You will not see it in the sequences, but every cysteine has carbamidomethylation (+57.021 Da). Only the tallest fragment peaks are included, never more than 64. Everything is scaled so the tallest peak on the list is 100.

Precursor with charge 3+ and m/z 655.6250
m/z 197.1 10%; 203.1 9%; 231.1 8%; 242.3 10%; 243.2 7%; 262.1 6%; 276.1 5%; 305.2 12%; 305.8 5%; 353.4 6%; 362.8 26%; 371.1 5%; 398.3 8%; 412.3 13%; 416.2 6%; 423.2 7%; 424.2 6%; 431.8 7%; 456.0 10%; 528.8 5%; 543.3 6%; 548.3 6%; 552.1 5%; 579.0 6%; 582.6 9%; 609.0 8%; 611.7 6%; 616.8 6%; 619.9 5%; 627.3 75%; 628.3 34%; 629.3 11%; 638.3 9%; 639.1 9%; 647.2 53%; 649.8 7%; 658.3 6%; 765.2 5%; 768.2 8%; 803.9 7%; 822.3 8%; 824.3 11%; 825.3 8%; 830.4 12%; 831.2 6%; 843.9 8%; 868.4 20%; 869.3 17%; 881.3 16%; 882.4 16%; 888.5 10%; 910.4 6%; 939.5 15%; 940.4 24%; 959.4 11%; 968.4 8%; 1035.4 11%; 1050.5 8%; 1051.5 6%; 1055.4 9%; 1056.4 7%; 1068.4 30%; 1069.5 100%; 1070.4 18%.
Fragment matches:
- 627.3: b6
- 362.8: b7^2+
- 881.3: y9
- 412.3: b4 or b8^2+
- 824.3: y8
- 456.0: b9^2+
- 1055.4: y11
- 968.4: y10
- 1056.4: y11 iso1
- 649.8: precursor-H2O^3+
- 262.1: y2
- 910.4: b9
Candidates, best first: {"RSPATNPVSSSGGGMSDDDK": "almost certain"}
Formula: C76H125N25O34S
Monoisotopic mass: 1963.8541 Da
Mass error: -0.5 ppm
Share of listed intensity explained: 23%
Bonds covered: 7 of 19
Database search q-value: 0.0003
Stretches of unproven order: R1-N6, V8-S9, G13-D18, D19-K20

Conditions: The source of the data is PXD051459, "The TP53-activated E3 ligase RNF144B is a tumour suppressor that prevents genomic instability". Source species: Mus musculus. The study asks which proteins the TP53 target E3 ubiquitin ligase RNF144B controls during suppression of transformation. Oncogene-expressing (E1A and HRas G12V) mouse embryonic fibroblasts carrying a control shRNA against Renilla luciferase or an shRNA against Rnf144b were compared by label-free steady-state proteomics in three biological replicates each. Conditions of this sample: material: oncogene-expressing (E1A, HRas G12V) mouse embryonic fibroblasts; genotype: Rnf144b knockdown (shRNA); medium: DMEM with 10% FBS. Protein digestion was performed with trypsin. The spectra come from Orbitrap Eclipse, and fragmentation was by HCD. Low-resolution MS/MS; allow 0.5 m/z on fragment masses.